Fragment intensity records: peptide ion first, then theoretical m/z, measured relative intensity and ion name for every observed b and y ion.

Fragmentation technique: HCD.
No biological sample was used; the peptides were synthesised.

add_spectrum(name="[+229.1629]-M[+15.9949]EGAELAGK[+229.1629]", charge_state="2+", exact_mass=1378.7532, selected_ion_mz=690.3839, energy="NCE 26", x=[376.276, 377.206, 433.297, 504.334, 506.248, 563.270, 617.418, 634.307, 746.461, 763.349, 874.520, 876.433, 947.471, 1003.562], height=[26, 73, 88, 80, 93, 11, 81, 28, 37, 75, 100, 54, 52, 57], ion=["y_1", "b_1", "y_2", "y_3", "b_2", "b_3", "y_4", "b_4", "y_5", "b_5", "y_7", "b_6", "b_7", "y_8"])

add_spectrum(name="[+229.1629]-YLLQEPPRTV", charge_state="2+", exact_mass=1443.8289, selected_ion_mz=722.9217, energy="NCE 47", x=[118.086, 219.134, 375.235, 393.234, 470.267, 472.288, 506.318, 569.341, 619.402, 698.383, 747.460, 826.442, 876.503, 939.526, 1052.610], height=[2, 6, 8, 100, 29, 13, 92, 69, 52, 1, 26, 2, 11, 3, 3], ion=["y_1", "y_2", "y_3", "b_1", "y_8++", "y_4", "b_2", "y_5", "b_3", "y_6", "b_4", "y_7", "b_5", "y_8", "y_9"])

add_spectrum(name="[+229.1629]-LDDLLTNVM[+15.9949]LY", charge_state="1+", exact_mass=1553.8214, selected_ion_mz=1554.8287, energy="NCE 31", x=[343.254, 442.201, 458.281, 573.308, 686.392, 799.476, 900.524, 1014.567, 1113.635, 1260.671, 1373.755], height=[10, 2, 25, 100, 66, 81, 43, 95, 75, 22, 9], ion=["b_1", "y_3", "b_2", "b_3", "b_4", "b_5", "b_6", "b_7", "b_8", "b_9", "b_10"])

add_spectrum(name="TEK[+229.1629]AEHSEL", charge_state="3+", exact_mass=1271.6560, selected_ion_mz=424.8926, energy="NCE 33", x=[132.102, 231.098, 294.681, 463.251, 485.235, 506.767, 521.790, 571.288, 586.311, 588.355, 685.315, 788.435], height=[57, 79, 24, 31, 45, 45, 100, 26, 40, 14, 36, 36], ion=["y_1", "b_2", "b_3++", "b_6++", "y_4", "b_7++", "y_7++", "b_8++", "y_8++", "b_3", "y_6", "b_5"])

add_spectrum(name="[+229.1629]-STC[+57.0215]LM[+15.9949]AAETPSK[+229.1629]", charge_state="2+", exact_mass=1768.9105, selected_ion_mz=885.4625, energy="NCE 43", x=[317.202, 376.276, 418.250, 463.308, 560.361, 578.281, 661.408, 691.365, 790.451, 838.400, 861.488, 909.437, 932.525, 980.474, 1109.517], height=[38, 42, 30, 13, 100, 54, 25, 32, 7, 4, 10, 2, 7, 1, 1], ion=["b_1", "y_1", "b_2", "y_2", "y_3", "b_3", "y_4", "b_4", "y_5", "b_5", "y_6", "b_6", "y_7", "b_7", "b_8"])

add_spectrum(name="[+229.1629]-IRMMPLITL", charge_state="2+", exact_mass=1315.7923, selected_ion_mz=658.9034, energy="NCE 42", x=[132.102, 233.150, 343.254, 381.222, 429.748, 486.290, 499.355, 542.832, 556.370, 593.356, 630.396, 761.436, 858.489, 971.573, 1084.657], height=[16, 38, 8, 26, 100, 67, 11, 11, 1, 2, 5, 14, 9, 35, 4], ion=["y_1", "y_2", "b_1", "b_4++", "b_5++", "b_6++", "b_2", "b_7++", "y_5", "b_8++", "b_3", "b_4", "b_5", "b_6", "b_7"])

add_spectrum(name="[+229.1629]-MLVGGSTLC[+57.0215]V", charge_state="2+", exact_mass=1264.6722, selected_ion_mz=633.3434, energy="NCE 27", x=[118.086, 278.117, 361.211, 391.201, 474.295, 573.363, 630.385, 687.406, 693.324, 774.438, 875.486, 988.570, 1148.600], height=[2, 100, 2, 7, 4, 13, 4, 9, 1, 13, 55, 78, 3], ion=["y_1", "y_2", "b_1", "y_3", "b_2", "b_3", "b_4", "b_5", "y_7", "b_6", "b_7", "b_8", "b_9"])

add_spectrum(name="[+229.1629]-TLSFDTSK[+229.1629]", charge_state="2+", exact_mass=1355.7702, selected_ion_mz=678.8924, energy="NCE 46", x=[331.218, 376.276, 444.302, 463.308, 531.334, 564.355, 678.402, 679.382, 793.429, 826.451, 894.477, 913.483, 981.509, 1026.567], height=[100, 30, 39, 28, 36, 42, 7, 14, 42, 6, 3, 9, 1, 3], ion=["b_1", "y_1", "b_2", "y_2", "b_3", "y_3", "b_4", "y_4", "b_5", "y_5", "b_6", "y_6", "b_7", "y_7"])

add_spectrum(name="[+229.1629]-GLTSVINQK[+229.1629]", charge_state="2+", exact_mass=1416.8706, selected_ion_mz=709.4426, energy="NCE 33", x=[287.192, 376.276, 400.276, 501.323, 504.334, 588.355, 618.377, 687.424, 731.461, 800.508, 830.530, 914.551, 917.562, 1018.609, 1042.609, 1131.693], height=[29, 48, 59, 39, 33, 35, 71, 100, 60, 55, 15, 20, 26, 37, 10, 10], ion=["b_1", "y_1", "b_2", "b_3", "y_2", "b_4", "y_3", "b_5", "y_4", "b_6", "y_5", "b_7", "y_6", "y_7", "b_8", "y_8"])

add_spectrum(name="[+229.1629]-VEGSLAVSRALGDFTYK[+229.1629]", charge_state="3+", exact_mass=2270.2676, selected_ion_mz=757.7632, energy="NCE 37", x=[329.239, 376.276, 394.231, 458.281, 515.303, 539.339, 564.832, 600.351, 602.335, 640.387, 650.367, 656.893, 685.404, 715.419, 742.917, 743.417, 778.935, 786.456, 787.455, 816.451, 835.477, 866.975, 878.993, 885.524, 902.482, 907.504, 948.507, 959.504, 972.025, 1072.588, 1143.625, 1484.827, 1485.826], height=[27, 30, 2, 19, 5, 24, 17, 4, 14, 17, 3, 3, 3, 21, 100, 84, 4, 43, 76, 5, 4, 6, 3, 18, 7, 22, 5, 23, 25, 10, 9, 3, 2], ion=["b_1", "y_1", "y_4++", "b_2", "b_3", "y_2", "b_9++", "b_10++", "b_4", "y_3", "y_9++", "b_11++", "b_12++", "b_5", "b_13++", "y_11++", "y_12++", "b_6", "y_4", "b_14++", "y_13++", "b_15++", "y_14++", "b_7", "y_5", "y_15++", "b_16++", "y_6", "y_16++", "y_7", "y_8", "b_13", "y_11"])

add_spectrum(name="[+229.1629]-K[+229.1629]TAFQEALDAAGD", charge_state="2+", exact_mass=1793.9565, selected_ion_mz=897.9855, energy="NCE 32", x=[134.045, 191.066, 262.103, 333.140, 582.345, 587.428, 617.863, 674.405, 688.476, 731.919, 759.513, 767.438, 802.956, 831.467, 906.581, 1034.640, 1163.682, 1234.720, 1347.804, 1462.831], height=[1, 4, 3, 1, 41, 5, 54, 19, 2, 100, 3, 31, 9, 3, 4, 3, 4, 3, 1, 1], ion=["y_1", "y_2", "y_3", "y_4", "b_6++", "b_1", "b_7++", "b_8++", "b_2", "b_9++", "b_3", "b_10++", "b_11++", "b_12++", "b_4", "b_5", "b_6", "b_7", "b_8", "b_9"])

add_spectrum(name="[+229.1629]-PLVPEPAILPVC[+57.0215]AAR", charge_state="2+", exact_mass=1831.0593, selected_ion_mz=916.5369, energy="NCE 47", x=[175.119, 246.156, 317.193, 327.223, 440.307, 477.224, 539.375, 673.345, 765.471, 786.429, 933.561, 1067.603, 1293.698], height=[23, 4, 6, 12, 100, 5, 34, 13, 8, 4, 3, 15, 8], ion=["y_1", "y_2", "y_3", "b_1", "b_2", "y_4", "b_3", "y_6", "b_5", "y_7", "b_7", "y_10", "y_12"])